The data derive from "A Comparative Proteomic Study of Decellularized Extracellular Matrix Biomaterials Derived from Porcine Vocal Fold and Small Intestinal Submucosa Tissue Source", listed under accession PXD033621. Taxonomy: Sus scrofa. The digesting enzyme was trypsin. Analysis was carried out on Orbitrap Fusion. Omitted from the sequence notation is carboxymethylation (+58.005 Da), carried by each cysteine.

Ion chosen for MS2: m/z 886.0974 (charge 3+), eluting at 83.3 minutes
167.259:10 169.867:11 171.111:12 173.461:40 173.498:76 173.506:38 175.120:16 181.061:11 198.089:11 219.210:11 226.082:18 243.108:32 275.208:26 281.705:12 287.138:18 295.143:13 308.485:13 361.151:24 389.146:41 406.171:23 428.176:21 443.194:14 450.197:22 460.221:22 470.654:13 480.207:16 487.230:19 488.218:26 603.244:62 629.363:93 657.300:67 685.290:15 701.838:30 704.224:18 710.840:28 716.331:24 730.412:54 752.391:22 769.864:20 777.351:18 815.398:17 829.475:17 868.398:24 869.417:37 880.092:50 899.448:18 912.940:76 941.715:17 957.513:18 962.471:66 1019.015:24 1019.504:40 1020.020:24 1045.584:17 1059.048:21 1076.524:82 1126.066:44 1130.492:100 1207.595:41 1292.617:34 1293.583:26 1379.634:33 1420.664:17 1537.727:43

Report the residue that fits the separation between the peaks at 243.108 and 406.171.
The spacing comes out at 163.063. That corresponds to tyrosine (Y), residue mass 163.063.

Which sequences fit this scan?
1) QNYVDLVSSLSASSCSQVTPAADKK (confidence 99%)

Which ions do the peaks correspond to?
b2-NH3 226.082 | b2 243.108 | y2 275.208 | b3-NH3 389.146 | b3 406.171 | b4-H2O 487.230 | b4-NH3 488.218 | b5-NH3 603.244 | y6 629.363 | b6-NH3 716.331 | y7 730.412 | b7-NH3 815.398 | y8 829.475 | y17++ 869.417 | p-H2O+++ 880.092 | y18++ 912.940 | y19++ 962.471 | y20++ 1019.015 | y21++ 1076.524 | y22++ 1126.066 | y23++ 1207.595 | y12 1292.617 | y13 1379.634 | y15 1537.727